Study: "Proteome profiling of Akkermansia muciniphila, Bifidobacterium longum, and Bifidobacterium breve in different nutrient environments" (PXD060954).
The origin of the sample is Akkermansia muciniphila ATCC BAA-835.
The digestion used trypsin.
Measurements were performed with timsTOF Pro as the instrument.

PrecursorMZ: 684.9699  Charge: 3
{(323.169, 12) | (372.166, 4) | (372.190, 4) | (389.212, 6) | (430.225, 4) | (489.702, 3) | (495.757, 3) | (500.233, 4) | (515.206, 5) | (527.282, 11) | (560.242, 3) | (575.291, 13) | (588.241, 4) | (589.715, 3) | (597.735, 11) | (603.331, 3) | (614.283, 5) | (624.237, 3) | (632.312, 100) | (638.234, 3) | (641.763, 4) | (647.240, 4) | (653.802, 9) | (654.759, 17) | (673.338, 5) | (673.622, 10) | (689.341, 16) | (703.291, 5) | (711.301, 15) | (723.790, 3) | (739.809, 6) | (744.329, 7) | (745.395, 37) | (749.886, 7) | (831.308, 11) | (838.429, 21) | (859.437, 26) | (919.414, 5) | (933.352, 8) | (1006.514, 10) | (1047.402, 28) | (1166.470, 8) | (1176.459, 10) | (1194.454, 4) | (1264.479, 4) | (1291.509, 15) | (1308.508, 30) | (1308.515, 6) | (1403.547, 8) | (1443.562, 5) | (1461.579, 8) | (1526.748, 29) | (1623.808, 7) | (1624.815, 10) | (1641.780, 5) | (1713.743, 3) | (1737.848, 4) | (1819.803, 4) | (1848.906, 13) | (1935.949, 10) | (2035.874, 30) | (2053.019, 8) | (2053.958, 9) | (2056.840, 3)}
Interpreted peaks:
  389.21 y3+
  575.29 y4+
  632.31 y5+
  745.40 y6+
  859.44 y7+
  430.23 y7++
  1006.51 y8+
  588.24 b5+
  933.35 b8+
  1047.40 b9+
  1194.45 b10+
  597.74 b10++
  1308.52 b11+
  654.76 b11++
  711.30 b12++
  739.81 b13++
  372.19 y3-NH3+
  1819.80 y15-NH3+
  515.21 b9-H2O++
  1176.46 b10-H2O+
  1461.58 b13-NH3+
  560.24 a5+
  1166.47 a10+
  372.17 int(SFH)
Possible sequences:
#1 DTSFHN[Deamidated]ETNFNLGWQNK (confidence 90%)
#2 DTSFHNETN[Deamidated]FNLGWQNK (confidence 5%)
Same sequence; the site is what is uncertain.
Mods: deamidation on N6 | Calculated monoisotopic mass: 2051.8973 Da | Precursor error: -4.6 ppm | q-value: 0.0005 | Protein: Uncharacterized protein (Amuc_0435, B2UNG1) | Location: 110-126 | Precursor neutral mass: 2051.888 Da | Residues the ladder does not order: D1-H5, N6-T8, Q15-K17